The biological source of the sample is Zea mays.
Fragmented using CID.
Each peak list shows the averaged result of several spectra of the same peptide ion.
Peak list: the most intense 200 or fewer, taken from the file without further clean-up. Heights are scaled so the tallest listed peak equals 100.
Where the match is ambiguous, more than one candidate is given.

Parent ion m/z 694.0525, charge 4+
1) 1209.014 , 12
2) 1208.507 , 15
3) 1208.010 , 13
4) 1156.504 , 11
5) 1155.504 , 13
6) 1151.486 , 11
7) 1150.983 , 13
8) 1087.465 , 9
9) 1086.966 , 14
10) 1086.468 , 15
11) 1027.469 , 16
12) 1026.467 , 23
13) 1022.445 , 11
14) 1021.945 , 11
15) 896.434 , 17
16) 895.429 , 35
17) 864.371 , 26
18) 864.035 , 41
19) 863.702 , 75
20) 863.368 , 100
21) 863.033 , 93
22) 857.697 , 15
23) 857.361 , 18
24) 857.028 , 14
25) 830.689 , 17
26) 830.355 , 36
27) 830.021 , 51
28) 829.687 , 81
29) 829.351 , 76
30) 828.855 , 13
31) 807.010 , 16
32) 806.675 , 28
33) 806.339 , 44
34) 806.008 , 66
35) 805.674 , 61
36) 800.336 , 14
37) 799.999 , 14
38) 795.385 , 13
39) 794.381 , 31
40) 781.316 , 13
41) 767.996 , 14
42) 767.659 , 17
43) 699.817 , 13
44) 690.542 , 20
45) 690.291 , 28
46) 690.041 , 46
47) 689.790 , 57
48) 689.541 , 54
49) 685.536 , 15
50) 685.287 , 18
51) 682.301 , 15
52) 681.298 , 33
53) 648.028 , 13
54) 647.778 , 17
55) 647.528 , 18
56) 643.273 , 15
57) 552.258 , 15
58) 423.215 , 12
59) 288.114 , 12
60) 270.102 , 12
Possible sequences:
- DATANEEEEKEEDKEMTLEEFEK (99%)
PTMs: none
Matched intensity: 88%
Peaks accounted for:
270.102	b3-H2O+
288.114	b3+
423.215	y3+
552.258	y4+
647.528	y21++++
647.778	y21++++ isotope
648.028	y21++++ 2nd isotope
681.298	y5+
682.301	y5+ isotope
689.541	precursor-H2O++++
689.790	precursor-NH3++++
690.041	precursor-NH3++++ isotope
690.291	precursor-NH3++++ 2nd isotope
690.542	precursor-NH3++++ 3rd isotope
699.817	y11++
767.659	y18+++
767.996	y18+++ isotope
794.381	y6+
795.385	y6+ isotope
805.674	y19+++
806.008	y19+++ isotope
806.339	y19+++ 2nd isotope
806.675	y19+++ 3rd isotope
828.855	y13++
829.351	y20+++
829.687	y20+++ isotope
830.021	y20+++ 2nd isotope
830.355	y20+++ 3rd isotope
863.033	y21+++
863.368	y21+++ isotope
863.702	y21+++ 2nd isotope
864.035	y21+++ 3rd isotope
895.429	y7+
896.434	y7+ isotope
1021.945	y16++
1022.445	y16++ isotope
1026.467	y8+
1027.469	y8+ isotope
1086.468	y17++
1086.966	y17++ isotope
1087.465	y17++ 2nd isotope
1150.983	y18++
1151.486	y18++ isotope
1155.504	y9+
1156.504	y9+ isotope
1208.010	y19++
1208.507	y19++ isotope
1209.014	y19++ 2nd isotope